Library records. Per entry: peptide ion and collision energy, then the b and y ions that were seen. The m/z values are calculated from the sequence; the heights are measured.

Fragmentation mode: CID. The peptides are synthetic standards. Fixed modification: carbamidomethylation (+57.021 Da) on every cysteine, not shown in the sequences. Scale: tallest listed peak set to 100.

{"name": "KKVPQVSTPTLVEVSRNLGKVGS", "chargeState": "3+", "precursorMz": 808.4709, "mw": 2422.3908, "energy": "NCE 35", "peaks": [[257.197,1,"b(2)"],[356.266,8,"b(3)"],[447.256,2,"y(5)"],[581.377,2,"b(5)"],[590.358,1,"b(11) 2+"],[639.893,2,"b(12) 2+"],[680.445,2,"b(6)"],[704.414,2,"b(13) 2+"],[753.948,7,"b(14) 2+"],[767.477,2,"b(7)"],[778.444,2,"y(15) 2+"],[828.968,1,"y(16) 2+"],[868.525,1,"b(8)"],[872.484,8,"y(17) 2+"],[875.515,2,"b(16) 2+"],[917.516,2,"y(9)"],[922.018,5,"y(18) 2+"],[932.536,2,"b(17) 2+"],[986.047,1,"y(19) 2+"],[989.078,10,"b(18) 2+"],[1016.585,4,"y(10)"],[1017.589,14,"b(19) 2+"],[1034.573,100,"y(20) 2+"],[1081.636,10,"b(20) 2+"],[1084.108,21,"y(21) 2+"],[1145.627,2,"y(11)"],[1148.155,1,"y(22) 2+"],[1555.880,2,"y(15)"]]}

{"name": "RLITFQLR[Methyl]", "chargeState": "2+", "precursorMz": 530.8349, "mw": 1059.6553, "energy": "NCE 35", "peaks": [[189.135,52,"y(1)"],[242.666,6,"b(4) 2+"],[270.192,6,"b(2)"],[302.219,13,"y(2)"],[316.200,1,"b(5) 2+"],[339.700,3,"y(5) 2+"],[380.229,3,"b(6) 2+"],[383.277,18,"b(3)"],[396.242,1,"y(6) 2+"],[430.277,9,"y(3)"],[436.771,2,"b(7) 2+"],[484.324,24,"b(4)"],[577.346,16,"y(4)"],[631.393,28,"b(5)"],[678.393,40,"y(5)"],[759.451,72,"b(6)"],[791.477,68,"y(6)"],[872.535,100,"b(7)"],[904.561,80,"y(7)"]]}

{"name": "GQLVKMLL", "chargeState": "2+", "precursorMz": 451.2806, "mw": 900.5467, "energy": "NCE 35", "peaks": [[132.102,9,"y(1)"],[186.087,63,"b(2)"],[245.186,9,"y(2)"],[252.664,25,"y(4) 2+"],[299.171,38,"b(3)"],[358.741,3,"y(6) 2+"],[376.226,5,"y(3)"],[385.733,25,"b(7) 2+"],[398.240,21,"b(4)"],[422.770,8,"y(7) 2+"],[504.321,27,"y(4)"],[526.335,4,"b(5)"],[603.390,80,"y(5)"],[657.375,10,"b(6)"],[716.474,100,"y(6)"],[770.459,71,"b(7)"]]}

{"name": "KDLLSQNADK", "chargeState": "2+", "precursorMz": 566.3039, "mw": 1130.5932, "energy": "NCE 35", "peaks": [[244.129,6,"b(2)"],[262.140,4,"y(2)"],[333.177,2,"y(3)"],[357.213,7,"b(3)"],[388.201,1,"y(7) 2+"],[447.220,2,"y(4)"],[470.297,12,"b(4)"],[502.256,4,"y(9) 2+"],[557.329,100,"b(5)"],[575.278,2,"y(5)"],[662.310,33,"y(6)"],[685.388,3,"b(6)"],[775.394,20,"y(7)"],[799.431,3,"b(7)"],[870.468,3,"b(8)"],[888.479,21,"y(8)"],[985.495,19,"b(9)"],[1003.505,41,"y(9)"]]}

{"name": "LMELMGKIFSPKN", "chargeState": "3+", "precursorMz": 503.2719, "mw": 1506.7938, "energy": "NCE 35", "peaks": [[245.132,11,"b(2)"],[261.156,1,"y(2)"],[296.658,1,"y(5) 2+"],[353.200,4,"y(6) 2+"],[358.208,4,"y(3)"],[374.174,4,"b(3)"],[402.211,2,"b(7) 2+"],[417.248,2,"y(7) 2+"],[445.241,19,"y(4)"],[458.753,12,"b(8) 2+"],[487.258,36,"b(4)"],[511.279,2,"y(9) 2+"],[532.288,4,"b(9) 2+"],[567.821,13,"y(10) 2+"],[575.804,3,"b(10) 2+"],[592.309,8,"y(5)"],[618.299,2,"b(5)"],[624.330,1,"b(11) 2+"],[632.342,100,"y(11) 2+"],[697.862,19,"y(12) 2+"],[705.393,2,"y(6)"],[803.415,3,"b(7)"],[916.499,2,"b(8)"]]}

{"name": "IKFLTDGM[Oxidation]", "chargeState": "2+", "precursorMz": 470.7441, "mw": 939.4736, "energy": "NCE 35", "peaks": [[166.053,10,"y(1)"],[223.075,12,"y(2)"],[242.186,40,"b(2)"],[302.197,2,"b(5) 2+"],[338.102,16,"y(3)"],[388.221,1,"b(7) 2+"],[389.255,11,"b(3)"],[414.202,2,"y(7) 2+"],[439.149,94,"y(4)"],[502.339,48,"b(4)"],[552.233,8,"y(5)"],[603.386,21,"b(5)"],[699.302,100,"y(6)"],[718.413,11,"b(6)"],[775.435,8,"b(7)"],[827.397,8,"y(7)"]]}

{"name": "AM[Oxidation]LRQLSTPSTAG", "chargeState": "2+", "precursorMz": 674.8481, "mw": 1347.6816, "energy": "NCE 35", "peaks": [[248.124,2,"y(3)"],[432.209,62,"y(5)"],[488.265,2,"b(4)"],[507.774,2,"b(9) 2+"],[509.270,2,"y(10) 2+"],[533.257,14,"y(6)"],[551.290,2,"b(10) 2+"],[565.812,1,"y(11) 2+"],[601.814,9,"b(11) 2+"],[616.324,3,"b(5)"],[620.289,35,"y(7)"],[637.332,25,"b(12) 2+"],[639.330,3,"y(12) 2+"],[729.408,19,"b(6)"],[733.373,1,"y(8)"],[816.440,16,"b(7)"],[861.431,2,"y(9)"],[917.487,100,"b(8)"],[1101.572,5,"b(10)"],[1130.616,1,"y(11)"]]}

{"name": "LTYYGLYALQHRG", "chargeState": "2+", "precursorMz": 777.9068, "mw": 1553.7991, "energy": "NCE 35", "peaks": [[232.140,3,"y(2)"],[369.199,20,"y(3)"],[378.202,4,"b(3)"],[422.725,4,"y(7) 2+"],[479.267,7,"y(8) 2+"],[497.258,39,"y(4)"],[507.778,11,"y(9) 2+"],[541.266,3,"b(4)"],[589.309,40,"y(10) 2+"],[598.287,6,"b(5)"],[610.342,47,"y(5)"],[662.340,6,"b(11) 2+"],[670.841,87,"y(11) 2+"],[681.379,76,"y(6)"],[711.371,13,"b(6)"],[721.365,29,"y(12) 2+"],[740.391,55,"b(12) 2+"],[844.442,100,"y(7)"],[874.435,6,"b(7)"],[945.472,12,"b(8)"],[957.526,24,"y(8)"],[1014.548,82,"y(9)"],[1058.556,7,"b(9)"],[1177.611,24,"y(10)"],[1186.614,6,"b(10)"],[1323.673,9,"b(11)"],[1340.675,10,"y(11)"]]}

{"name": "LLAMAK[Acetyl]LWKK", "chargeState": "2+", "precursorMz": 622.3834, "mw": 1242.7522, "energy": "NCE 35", "peaks": [[227.175,16,"b(2)"],[275.208,6,"y(2)"],[298.213,18,"b(3)"],[372.742,3,"y(5) 2+"],[408.261,3,"y(6) 2+"],[429.253,2,"b(4)"],[461.287,14,"y(3)"],[473.781,13,"y(7) 2+"],[500.290,5,"b(5)"],[509.299,100,"y(8) 2+"],[565.841,33,"y(9) 2+"],[574.371,15,"y(4)"],[670.396,12,"b(6)"],[744.477,23,"y(5)"],[783.480,12,"b(7)"],[815.514,43,"y(6)"],[946.554,31,"y(7)"],[969.559,20,"b(8)"],[1017.591,65,"y(8)"],[1097.654,8,"b(9)"],[1130.675,2,"y(9)"]]}

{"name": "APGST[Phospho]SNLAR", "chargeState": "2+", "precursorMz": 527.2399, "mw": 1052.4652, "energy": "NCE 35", "peaks": [[169.097,4,"b(2)"],[175.119,4,"y(1)"],[226.119,5,"b(3)"],[246.156,7,"y(2)"],[313.151,5,"b(4)"],[359.240,5,"y(3)"],[414.684,4,"y(7) 2+"],[443.195,21,"y(8) 2+"],[473.283,8,"y(4)"],[491.721,100,"y(9) 2+"],[494.165,6,"b(5)"],[560.315,25,"y(5)"],[741.329,4,"y(6)"],[808.324,2,"b(8)"],[828.361,3,"y(7)"],[879.361,2,"b(9)"],[885.383,16,"y(8)"]]}

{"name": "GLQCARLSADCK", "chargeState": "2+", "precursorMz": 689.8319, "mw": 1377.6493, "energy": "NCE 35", "peaks": [[307.143,37,"y(2)"],[422.170,3,"y(3)"],[493.208,5,"y(4)"],[530.239,2,"b(5)"],[536.764,1,"b(10) 2+"],[540.750,2,"y(9) 2+"],[580.240,4,"y(5)"],[604.779,10,"y(10) 2+"],[661.321,3,"y(11) 2+"],[799.424,5,"b(7)"],[849.425,4,"y(7)"],[886.456,8,"b(8)"],[920.462,4,"y(8)"],[957.493,9,"b(9)"],[1072.520,100,"b(10)"],[1080.492,7,"y(9)"],[1232.551,7,"b(11)"]]}